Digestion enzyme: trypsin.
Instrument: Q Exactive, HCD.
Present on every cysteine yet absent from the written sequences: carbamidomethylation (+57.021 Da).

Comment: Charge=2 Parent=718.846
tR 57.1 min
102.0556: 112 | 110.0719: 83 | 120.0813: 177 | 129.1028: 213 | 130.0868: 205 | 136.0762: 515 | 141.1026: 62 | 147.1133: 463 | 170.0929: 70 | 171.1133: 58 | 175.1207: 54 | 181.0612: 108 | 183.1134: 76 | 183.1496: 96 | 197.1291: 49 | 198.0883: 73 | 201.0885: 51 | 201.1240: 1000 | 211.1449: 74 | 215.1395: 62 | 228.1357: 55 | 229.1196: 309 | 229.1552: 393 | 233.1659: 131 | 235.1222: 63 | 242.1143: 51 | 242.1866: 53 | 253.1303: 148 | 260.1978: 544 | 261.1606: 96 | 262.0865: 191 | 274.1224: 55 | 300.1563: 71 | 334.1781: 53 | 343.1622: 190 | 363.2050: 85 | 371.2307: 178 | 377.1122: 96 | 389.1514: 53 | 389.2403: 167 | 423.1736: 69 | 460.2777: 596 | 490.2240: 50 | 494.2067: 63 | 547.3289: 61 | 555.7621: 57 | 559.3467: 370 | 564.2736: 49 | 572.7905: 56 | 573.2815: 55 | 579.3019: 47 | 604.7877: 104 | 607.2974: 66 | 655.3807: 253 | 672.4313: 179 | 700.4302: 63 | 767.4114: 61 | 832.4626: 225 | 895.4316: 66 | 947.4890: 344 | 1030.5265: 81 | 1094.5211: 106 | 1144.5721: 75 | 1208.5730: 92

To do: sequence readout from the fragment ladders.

The precursor has m/z 718.846 and charge 2+, which gives a neutral mass of 1435.677 Da.

The y ladder begins at 19.018 (water plus a proton) and is read from the C-terminus:
y1 147.1133: +128.0955 = K
y2 260.1978: +113.0845 = L/I
y3 389.2403: +129.0425 = E
y4 460.2777: +71.0374 = A
y5 559.3467: +99.0690 = V
y6 672.4313: +113.0846 = L/I
y7 832.4626: +160.0313 = C(+57.02)
y8 947.4890: +115.0264 = D
y9 1094.5211: +147.0321 = M(+15.99)
y10 1208.5730: +114.0519 = N
Step from the last y ion to MH+: 228.11 = possibly D + L/I, or E + V, or M + P

The b ions, taken from the N-terminus, build up from a proton (1.007):
b2 229.1196: +228.1123 = possibly D + L/I, or E + V, or M + P
b3 343.1622: +114.0426 = N

Putting the steps together: [228.1123]NM(+15.99)DCLVAELK. This is not a full sequence. Mass does not tell L from I, so L stands for either.

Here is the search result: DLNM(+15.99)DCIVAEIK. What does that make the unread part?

The gap of 228.1123 is DL, calculated 228.111.
Calculated mass 1435.669 Da; observed 1435.677 Da.

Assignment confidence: confident, 99%
Explained peaks:
147.1133  y1
260.1978  y2
389.2403  y3
460.2777  y4
559.3467  y5
672.4313  y6
832.4626  y7
947.4890  y8
1094.5211  y9
1208.5730  y10
604.7877  y10^2
229.1196  b2
343.1622  b3
129.1028  y1-H2O
130.0868  y1-NH3
242.1866  y2-H2O
371.2307  y3-H2O
1030.5265  y9-CH4SO
1144.5721  y10-CH4SO
572.7905  y10-CH4SO^2
201.1240  a2
171.1133  int VA
201.0885  int AE
228.1357  int LN
262.0865  int NM(+15.99)
274.1224  int CI
300.1563  int VAE
377.1122  int NM(+15.99)D
389.1514  int DCI
102.0556  Imm-E